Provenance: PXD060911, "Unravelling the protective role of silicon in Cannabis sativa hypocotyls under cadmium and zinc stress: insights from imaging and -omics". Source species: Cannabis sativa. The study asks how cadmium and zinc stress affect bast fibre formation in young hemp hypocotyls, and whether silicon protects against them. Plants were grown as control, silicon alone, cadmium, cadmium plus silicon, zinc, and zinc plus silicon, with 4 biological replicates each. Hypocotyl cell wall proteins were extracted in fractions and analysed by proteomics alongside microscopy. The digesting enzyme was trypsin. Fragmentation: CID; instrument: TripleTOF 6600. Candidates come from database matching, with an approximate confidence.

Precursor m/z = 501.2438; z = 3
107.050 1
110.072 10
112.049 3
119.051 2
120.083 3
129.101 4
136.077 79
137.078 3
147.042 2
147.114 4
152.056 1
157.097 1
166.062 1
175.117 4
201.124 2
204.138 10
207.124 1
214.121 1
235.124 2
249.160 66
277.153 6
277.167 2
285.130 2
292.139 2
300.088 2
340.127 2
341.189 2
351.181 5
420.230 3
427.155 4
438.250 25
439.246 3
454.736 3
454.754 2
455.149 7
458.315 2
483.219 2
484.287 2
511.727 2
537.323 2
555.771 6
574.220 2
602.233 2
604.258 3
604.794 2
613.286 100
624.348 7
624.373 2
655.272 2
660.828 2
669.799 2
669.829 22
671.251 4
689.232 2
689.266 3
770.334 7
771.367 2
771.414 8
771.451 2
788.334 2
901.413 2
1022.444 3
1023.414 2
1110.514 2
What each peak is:
| m/z | ion |
|---|---|
| 147.114 | y1 +K |
| 204.138 | y2 +G |
| 341.189 | y3 +H |
| 438.250 | y4 +P |
| 537.323 | y5 +V |
| 624.348 | y6 +S |
| 771.414 | y7 +F |
| 454.736 | y8++ +H |
| 1110.514 | y10 +SD |
| 555.771 | y10++ |
| 613.286 | y11++ +D |
| 669.829 | y12++ +I |
| 277.153 | b2 +YI |
| 660.828 | y12-H2O++ |
| 249.160 | a2 |
| 292.139 | internal PHG |
| 340.127 | internal SDH |
| 110.072 | immonium H |
| 120.083 | immonium F |
| 136.077 | immonium Y |
| 137.078 | immonium Y iso1 |
Candidate: YIDSDHFSVPHGK 0.99
Monoisotopic mass: 1500.6997 Da
Precursor error: +6.5 ppm
Bond coverage: 11 of 12
Order not fixed by the main ion series: S4-D5